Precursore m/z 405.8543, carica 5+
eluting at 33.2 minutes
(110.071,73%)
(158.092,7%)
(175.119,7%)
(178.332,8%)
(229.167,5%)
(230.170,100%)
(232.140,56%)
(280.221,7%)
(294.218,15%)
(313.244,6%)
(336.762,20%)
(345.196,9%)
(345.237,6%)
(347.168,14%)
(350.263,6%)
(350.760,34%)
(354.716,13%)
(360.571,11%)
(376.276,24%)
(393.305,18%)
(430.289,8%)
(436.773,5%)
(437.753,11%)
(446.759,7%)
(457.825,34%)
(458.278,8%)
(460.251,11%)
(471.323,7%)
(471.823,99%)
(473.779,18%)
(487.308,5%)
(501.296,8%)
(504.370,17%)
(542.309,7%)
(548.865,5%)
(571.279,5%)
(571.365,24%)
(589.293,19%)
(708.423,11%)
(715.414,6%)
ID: [+229.1629]-K[+229.1629]LLEHK[+229.1629]EIDGR
Estimated probability: 99%
Close rivals: none close
Modified residues: a TMT 6/10/11-plex tag on the N-terminus, a TMT 6/10/11-plex tag on K1 and a TMT 6/10/11-plex tag on K6; Precursor error: +0.0 ppm; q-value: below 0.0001
Assigned peaks:
imm(H) 110.071
y1-NH3 158.092
y1 175.119
whole tag 230.170
y2 232.140
b1++ 294.218
y3 347.168
b2++ 350.760
b5+++ 360.571
y4 460.251
b4++ 471.823
y6++ 473.779
K[+229.1629]E internal 487.308
y7++ 542.309
y5-H2O 571.279
y5 589.293
K[+229.1629]EID internal 715.414

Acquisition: Sample source (organism): Homo sapiens. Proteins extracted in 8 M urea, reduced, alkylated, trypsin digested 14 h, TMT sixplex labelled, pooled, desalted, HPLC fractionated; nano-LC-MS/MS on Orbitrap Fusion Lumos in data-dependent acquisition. Experimental condition: material: cultured cells. The proteins underwent trypsin digestion. Run on Orbitrap Fusion Lumos, fragmented with HCD.